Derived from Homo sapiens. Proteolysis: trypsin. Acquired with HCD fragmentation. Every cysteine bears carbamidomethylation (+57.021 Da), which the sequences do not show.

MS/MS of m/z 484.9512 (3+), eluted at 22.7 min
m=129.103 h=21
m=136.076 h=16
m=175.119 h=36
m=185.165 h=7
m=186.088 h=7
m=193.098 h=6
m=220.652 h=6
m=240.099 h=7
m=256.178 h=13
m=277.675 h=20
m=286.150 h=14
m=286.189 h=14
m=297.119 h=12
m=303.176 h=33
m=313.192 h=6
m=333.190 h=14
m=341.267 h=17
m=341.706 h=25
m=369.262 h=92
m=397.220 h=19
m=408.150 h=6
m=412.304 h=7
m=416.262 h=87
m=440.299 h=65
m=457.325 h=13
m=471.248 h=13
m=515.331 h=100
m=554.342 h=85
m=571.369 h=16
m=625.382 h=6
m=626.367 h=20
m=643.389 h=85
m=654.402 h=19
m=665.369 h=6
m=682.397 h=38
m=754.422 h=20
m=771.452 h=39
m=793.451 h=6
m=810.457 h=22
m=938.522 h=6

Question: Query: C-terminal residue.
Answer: Arginine, symbol R.

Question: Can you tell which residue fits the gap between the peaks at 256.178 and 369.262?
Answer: With a residue mass of 113.084, leucine or isoleucine (L/I) matches the gap of 113.084.

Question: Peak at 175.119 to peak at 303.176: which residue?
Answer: Difference 128.057, in line with glutamine (Q) (residue mass 128.059).

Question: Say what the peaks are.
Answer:
515.331 → y_4
369.262 → b_3
416.262 → y_3
643.389 → y_5
554.342 → b_5
440.299 → b_4
771.452 → y_6
682.397 → b_6
175.119 → y_1
303.176 → y_2
341.706 → b_6++
810.457 → b_7
626.367 → y_5-NH3
754.422 → y_6-NH3
277.675 → b_5++
654.402 → a_6
397.220 → b_7-NH3++
341.267 → a_3
286.150 → y_2-NH3
333.190 → b_6-NH3++
256.178 → b_2
186.088 → int AN
412.304 → a_4
938.522 → b_8
220.652 → b_4++
665.369 → b_6-NH3

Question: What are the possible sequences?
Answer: RVIANQQQVLQR, probability 0.99